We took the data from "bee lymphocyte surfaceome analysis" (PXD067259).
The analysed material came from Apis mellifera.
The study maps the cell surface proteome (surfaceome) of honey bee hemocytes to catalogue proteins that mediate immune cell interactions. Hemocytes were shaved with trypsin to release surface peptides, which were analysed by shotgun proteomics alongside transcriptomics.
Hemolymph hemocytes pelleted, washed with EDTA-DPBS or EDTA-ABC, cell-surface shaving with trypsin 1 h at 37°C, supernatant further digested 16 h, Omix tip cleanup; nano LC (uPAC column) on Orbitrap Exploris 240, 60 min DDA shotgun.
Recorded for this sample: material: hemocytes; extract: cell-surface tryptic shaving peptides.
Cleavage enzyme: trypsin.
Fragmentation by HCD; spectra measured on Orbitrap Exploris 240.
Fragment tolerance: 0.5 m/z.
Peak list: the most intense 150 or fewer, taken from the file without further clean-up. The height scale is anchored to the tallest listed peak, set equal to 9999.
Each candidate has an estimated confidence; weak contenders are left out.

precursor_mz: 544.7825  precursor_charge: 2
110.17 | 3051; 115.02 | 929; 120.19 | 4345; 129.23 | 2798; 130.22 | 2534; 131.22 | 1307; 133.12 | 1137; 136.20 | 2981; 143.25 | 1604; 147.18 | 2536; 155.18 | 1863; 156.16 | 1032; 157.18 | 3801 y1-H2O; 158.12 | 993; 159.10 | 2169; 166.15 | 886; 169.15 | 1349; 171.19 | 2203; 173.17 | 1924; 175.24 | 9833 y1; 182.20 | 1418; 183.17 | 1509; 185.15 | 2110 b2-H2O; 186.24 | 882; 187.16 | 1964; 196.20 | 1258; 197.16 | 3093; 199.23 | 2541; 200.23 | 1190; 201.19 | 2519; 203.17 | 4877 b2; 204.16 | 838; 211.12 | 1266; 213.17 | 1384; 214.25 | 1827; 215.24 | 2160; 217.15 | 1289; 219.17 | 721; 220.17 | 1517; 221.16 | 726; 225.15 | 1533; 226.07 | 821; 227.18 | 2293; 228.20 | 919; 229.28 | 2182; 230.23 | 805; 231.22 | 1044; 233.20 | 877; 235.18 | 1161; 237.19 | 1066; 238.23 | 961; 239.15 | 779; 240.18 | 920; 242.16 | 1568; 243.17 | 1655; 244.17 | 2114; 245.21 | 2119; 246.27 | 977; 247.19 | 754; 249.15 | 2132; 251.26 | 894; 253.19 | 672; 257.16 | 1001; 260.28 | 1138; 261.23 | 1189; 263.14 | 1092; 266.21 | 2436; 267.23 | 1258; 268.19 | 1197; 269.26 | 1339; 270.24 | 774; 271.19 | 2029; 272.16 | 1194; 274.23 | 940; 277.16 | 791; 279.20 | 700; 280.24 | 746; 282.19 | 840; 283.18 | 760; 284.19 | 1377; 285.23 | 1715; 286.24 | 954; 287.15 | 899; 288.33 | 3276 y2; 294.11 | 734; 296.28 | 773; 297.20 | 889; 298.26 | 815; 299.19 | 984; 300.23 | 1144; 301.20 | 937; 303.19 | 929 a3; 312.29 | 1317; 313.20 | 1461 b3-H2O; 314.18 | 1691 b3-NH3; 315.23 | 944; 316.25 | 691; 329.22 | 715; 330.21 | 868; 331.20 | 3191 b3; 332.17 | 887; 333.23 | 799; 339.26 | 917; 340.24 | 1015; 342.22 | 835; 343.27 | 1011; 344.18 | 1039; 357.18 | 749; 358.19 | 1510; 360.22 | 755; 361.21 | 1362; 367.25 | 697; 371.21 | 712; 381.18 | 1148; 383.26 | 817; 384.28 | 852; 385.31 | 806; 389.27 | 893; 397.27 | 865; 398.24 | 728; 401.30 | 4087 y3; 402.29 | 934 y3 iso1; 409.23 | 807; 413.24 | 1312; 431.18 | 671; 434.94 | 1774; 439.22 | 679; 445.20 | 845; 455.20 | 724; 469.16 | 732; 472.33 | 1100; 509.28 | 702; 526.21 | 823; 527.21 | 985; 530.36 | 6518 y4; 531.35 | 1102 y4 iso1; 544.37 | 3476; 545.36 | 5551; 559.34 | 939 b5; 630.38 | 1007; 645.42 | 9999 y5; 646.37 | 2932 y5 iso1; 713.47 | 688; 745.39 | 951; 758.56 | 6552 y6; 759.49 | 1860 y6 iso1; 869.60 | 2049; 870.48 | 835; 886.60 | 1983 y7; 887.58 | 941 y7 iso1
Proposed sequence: SDQLDEILR (prob. 0.99)
Theoretical neutral mass: 1087.5510 Da
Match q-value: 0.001
From protein: Sodium/potassium-transporting ATPase subunit alpha (LOC411083, A0A7M7IHQ2)
Residues: 693-701
Termini: one end was not made by the enzyme